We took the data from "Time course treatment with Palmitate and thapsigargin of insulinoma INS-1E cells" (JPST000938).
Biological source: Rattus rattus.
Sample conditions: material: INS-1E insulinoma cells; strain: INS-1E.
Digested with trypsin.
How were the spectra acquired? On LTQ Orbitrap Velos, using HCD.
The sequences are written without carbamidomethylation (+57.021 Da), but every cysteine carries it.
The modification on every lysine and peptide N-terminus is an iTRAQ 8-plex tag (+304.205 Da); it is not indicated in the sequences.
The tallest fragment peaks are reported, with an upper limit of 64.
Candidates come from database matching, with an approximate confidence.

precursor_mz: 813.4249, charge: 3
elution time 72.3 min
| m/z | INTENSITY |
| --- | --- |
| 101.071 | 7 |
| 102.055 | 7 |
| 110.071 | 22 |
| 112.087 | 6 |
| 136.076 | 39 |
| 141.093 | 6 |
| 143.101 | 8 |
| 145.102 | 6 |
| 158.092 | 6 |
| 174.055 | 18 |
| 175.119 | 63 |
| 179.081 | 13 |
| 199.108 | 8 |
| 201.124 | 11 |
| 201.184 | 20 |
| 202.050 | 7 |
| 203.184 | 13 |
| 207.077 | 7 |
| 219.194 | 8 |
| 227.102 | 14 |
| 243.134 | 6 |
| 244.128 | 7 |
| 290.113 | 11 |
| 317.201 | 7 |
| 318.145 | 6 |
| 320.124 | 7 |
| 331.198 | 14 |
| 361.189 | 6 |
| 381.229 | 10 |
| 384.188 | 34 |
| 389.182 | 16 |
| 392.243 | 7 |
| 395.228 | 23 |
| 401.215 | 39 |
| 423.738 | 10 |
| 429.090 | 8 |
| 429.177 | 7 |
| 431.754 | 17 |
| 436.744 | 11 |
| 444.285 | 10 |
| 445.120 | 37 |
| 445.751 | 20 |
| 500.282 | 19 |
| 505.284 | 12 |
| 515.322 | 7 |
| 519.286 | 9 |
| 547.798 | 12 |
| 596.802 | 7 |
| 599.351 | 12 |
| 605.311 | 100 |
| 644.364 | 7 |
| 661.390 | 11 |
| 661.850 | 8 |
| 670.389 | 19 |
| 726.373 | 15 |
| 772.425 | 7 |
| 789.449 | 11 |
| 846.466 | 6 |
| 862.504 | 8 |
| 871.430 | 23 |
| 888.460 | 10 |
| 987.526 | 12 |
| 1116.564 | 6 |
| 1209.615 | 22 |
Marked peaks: 605.311 is b8++, 175.119 is y1, 401.215 is y3, 384.188 is y3-NH3, 871.430 is y7-NH3, 395.228 is b4++, 1209.615 is b8, 445.751 is b5++, 670.389 is y6, 500.282 is y4, 389.182 is internal-VW[+31.9898]A, 726.373 is b10++, 331.198 is b3++, 227.102 is internal-PE, 547.798 is b7++, 599.351 is y5, 987.526 is y8, 436.744 is b5-H2O++, 789.449 is b4, 661.390 is b3, 290.113 is internal-W[+31.9898]A, 888.460 is y7, 519.286 is b6++, 661.850 is b9++, 199.108 is internal-PE-CO, 644.364 is b3-NH3, 515.322 is b2-NH3, 596.802 is b8-NH3++, 320.124 is internal-FGD, 102.055 is E immonium, 101.071 is Q immonium, 772.425 is b4-NH3, 112.087 is R-NH3 immonium, 243.134 is internal-LE, 158.092 is y1-NH3, 318.145 is internal-VW[+31.9898], 1116.564 is y9
Proposed sequence: RAEQTFGDLEVW[+31.9898]AVVPER
Assignment confidence: 90%
Chemical formula: C101[13C]7H168N29[15N]O34
Monoisotopic mass: 2437.2544 Da
Precursor error: -0.6 ppm
Backbone bonds with an ion: 14 of 17
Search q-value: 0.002
From protein: Pre-mRNA processing factor 40 homolog B (Prpf40b, A0ABK0M0G0)